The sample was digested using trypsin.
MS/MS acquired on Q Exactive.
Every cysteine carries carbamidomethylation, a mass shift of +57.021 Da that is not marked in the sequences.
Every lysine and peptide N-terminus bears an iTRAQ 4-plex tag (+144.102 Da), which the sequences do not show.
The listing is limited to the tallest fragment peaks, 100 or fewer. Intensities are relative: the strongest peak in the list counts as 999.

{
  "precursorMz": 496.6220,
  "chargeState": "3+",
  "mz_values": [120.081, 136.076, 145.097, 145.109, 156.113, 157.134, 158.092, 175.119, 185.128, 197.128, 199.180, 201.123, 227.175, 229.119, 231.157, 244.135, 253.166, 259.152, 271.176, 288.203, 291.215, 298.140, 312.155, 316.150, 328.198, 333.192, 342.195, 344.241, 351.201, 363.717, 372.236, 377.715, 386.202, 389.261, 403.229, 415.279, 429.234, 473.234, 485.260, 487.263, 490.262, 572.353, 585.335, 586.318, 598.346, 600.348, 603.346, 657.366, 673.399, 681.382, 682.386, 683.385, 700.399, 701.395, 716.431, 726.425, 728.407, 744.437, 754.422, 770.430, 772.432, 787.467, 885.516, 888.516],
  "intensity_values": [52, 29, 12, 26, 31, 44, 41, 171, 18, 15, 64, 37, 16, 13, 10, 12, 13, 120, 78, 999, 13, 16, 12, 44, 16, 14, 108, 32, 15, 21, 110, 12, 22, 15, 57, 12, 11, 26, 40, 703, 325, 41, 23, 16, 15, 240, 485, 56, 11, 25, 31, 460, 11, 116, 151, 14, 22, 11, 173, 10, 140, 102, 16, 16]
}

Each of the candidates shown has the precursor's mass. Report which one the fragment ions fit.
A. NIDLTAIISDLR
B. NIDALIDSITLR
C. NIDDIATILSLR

Best fit: A
Matched b and y ions by option: 15 for A, 5 for B and 5 for C.

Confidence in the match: near certain, 99%
Interpreted peaks: 145.109 [tag ion] | 157.134 [internal AI-CO] | 158.092 [y1-NH3] | 175.119 [y1] | 185.128 [internal AI] | 199.180 [internal II-CO] | 201.123 [internal IS] | 227.175 [internal II] | 229.119 [internal ID] | 231.157 [a1] | 259.152 [b1] | 271.176 [y2-NH3] | 288.203 [y2] | 298.140 [internal ISD-H2O] | 316.150 [internal ISD] | 344.241 [a2] | 372.236 [b2] | 386.202 [y3-NH3] | 403.229 [y3] | 429.234 [internal IISD] | 473.234 [y4-NH3] | 487.263 [b3] | 490.262 [y4] | 572.353 [a4] | 585.335 [y5-H2O] | 586.318 [y5-NH3] | 600.348 [b4] | 603.346 [y5] | 673.399 [a5] | 683.385 [b5-H2O] | 701.395 [b5] | 716.431 [y6] | 744.437 [a6] | 754.422 [b6-H2O] | 772.432 [b6] | 787.467 [y7] | 885.516 [b7] | 888.516 [y8]